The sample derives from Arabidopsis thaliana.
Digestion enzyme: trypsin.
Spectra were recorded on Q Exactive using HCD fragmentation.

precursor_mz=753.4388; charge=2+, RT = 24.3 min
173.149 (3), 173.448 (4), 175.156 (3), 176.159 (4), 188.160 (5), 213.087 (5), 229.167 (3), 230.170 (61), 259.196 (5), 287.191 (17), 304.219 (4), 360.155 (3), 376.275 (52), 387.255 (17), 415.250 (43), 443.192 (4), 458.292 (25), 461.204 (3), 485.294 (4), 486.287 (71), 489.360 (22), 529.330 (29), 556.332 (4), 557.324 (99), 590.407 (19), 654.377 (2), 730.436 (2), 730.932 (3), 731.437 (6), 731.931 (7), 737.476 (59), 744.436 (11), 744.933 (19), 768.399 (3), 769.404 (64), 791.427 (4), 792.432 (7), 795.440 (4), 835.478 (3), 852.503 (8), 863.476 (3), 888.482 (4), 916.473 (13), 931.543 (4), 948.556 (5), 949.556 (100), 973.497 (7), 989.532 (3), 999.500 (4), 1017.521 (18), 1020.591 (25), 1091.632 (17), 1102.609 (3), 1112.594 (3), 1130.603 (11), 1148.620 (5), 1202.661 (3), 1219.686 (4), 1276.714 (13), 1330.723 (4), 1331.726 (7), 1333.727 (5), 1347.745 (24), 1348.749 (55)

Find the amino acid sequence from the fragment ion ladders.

In neutral form, the 2+ precursor at m/z 753.4388 has a mass of 1504.863 Da.

y ladder as read from the C-terminus, with water plus a proton (19.018) as the base:
y1 376.275: +357.257 = K(+229.16)
y2 489.360: +113.085 = L/I
y3 590.407: +101.047 = T
y4 737.476: +147.069 = F
y5 852.503: +115.027 = D
y6 949.556: +97.053 = P
y7 1020.591: +71.035 = A
y8 1091.632: +71.041 = A
y9 1219.686: +128.054 = Q
What is left from the last y ion to MH+: 286.18 = G with the terminal +229.16

b series, N-terminal end first, starting from the mass of a proton (1.007):
b1 287.191: +286.184 = G with the terminal +229.16
b2 415.250: +128.059 = Q
b3 486.287: +71.037 = A
b4 557.324: +71.037 = A
b5 654.377: +97.053 = P
b6 769.404: +115.027 = D
b7 916.473: +147.069 = F
b8 1017.521: +101.048 = T
b9 1130.603: +113.082 = L/I
The gap from the last b ion to the whole peptide (MH+, less water) is 357.26, which corresponds to K(+229.16)

Calculated mass 1504.866 Da; matched peptide [TMT6plex]-GQAAPDFTLK[TMT6plex]. The ladders do not distinguish L from I.

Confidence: confident, 99%
Peak annotations: 213.087 = PD internal, 230.170 = whole tag, 259.196 = a1, 287.191 = b1, 360.155 = PDF internal, 376.275 = y1, 387.255 = a2, 415.250 = b2, 458.292 = a3, 461.204 = PDFT internal, 486.287 = b3, 489.360 = y2, 529.330 = a4, 557.324 = b4, 590.407 = y3, 654.377 = b5, 737.476 = y4, 744.436 = p-H2O²⁺, 744.933 = p-NH3²⁺, 769.404 = b6, 835.478 = y5-NH3, 852.503 = y5, 888.482 = a7, 916.473 = b7, 931.543 = y6-H2O, 949.556 = y6, 999.500 = b8-H2O, 1017.521 = b8, 1020.591 = y7, 1091.632 = y8, 1102.609 = a9, 1112.594 = b9-H2O, 1130.603 = b9, 1202.661 = y9-NH3, 1219.686 = y9